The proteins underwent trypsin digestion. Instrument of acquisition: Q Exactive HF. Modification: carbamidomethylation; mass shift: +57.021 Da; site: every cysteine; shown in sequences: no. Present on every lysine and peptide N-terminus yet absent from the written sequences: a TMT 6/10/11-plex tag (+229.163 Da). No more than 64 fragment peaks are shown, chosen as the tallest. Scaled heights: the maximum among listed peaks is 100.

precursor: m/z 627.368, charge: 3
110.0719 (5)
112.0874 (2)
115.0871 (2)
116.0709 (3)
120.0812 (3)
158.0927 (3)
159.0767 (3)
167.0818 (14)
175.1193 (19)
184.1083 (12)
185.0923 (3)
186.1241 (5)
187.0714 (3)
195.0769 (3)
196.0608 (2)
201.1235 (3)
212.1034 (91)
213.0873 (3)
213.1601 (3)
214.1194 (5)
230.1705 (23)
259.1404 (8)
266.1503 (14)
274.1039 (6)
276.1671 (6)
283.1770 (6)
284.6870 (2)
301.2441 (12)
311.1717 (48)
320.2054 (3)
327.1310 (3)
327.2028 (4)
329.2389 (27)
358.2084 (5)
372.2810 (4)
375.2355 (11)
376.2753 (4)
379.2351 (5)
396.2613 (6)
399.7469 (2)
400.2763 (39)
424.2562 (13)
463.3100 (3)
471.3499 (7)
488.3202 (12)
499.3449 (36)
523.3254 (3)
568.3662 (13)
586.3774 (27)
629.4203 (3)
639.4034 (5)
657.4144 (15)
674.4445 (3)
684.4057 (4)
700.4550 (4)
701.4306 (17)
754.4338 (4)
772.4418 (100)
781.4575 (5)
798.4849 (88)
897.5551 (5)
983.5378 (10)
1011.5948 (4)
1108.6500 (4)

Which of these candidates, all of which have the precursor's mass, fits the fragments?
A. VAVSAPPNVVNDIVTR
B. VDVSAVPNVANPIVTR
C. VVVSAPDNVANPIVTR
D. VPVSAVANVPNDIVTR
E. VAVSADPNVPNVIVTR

Answer E: VAVSADPNVPNVIVTR.

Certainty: confident, 99%
What each peak is:
R-NH3 immonium	112.0874
y1-NH3	158.0927
internal SA	159.0767
y1	175.1193
internal PN-CO	184.1083
internal DP-CO	185.0923
internal NV-CO	186.1241
internal AD	187.0714
internal VT	201.1235
internal PN	212.1034
internal DP	213.0873
internal VI	213.1601
internal NV	214.1194
cleaved tag	230.1705
y2-NH3	259.1404
internal SAD	274.1039
y2	276.1671
a1	301.2441
internal PNV	311.1717
internal DPN	327.1310
internal NVI	327.2028
b1	329.2389
y3-NH3	358.2084
a2	372.2810
y3	375.2355
y7^2	399.7469
b2	400.2763
internal PNVI	424.2562
a3	471.3499
y4	488.3202
b3	499.3449
internal PNVIV	523.3254
b4-H2O	568.3662
b4	586.3774
a5	629.4203
b5-H2O	639.4034
b5	657.4144
y6-NH3	684.4057
y6	701.4306
b6-H2O	754.4338
b6	772.4418
y7-NH3	781.4575
y7	798.4849
y8	897.5551
b8	983.5378
y9	1011.5948
y10	1108.6500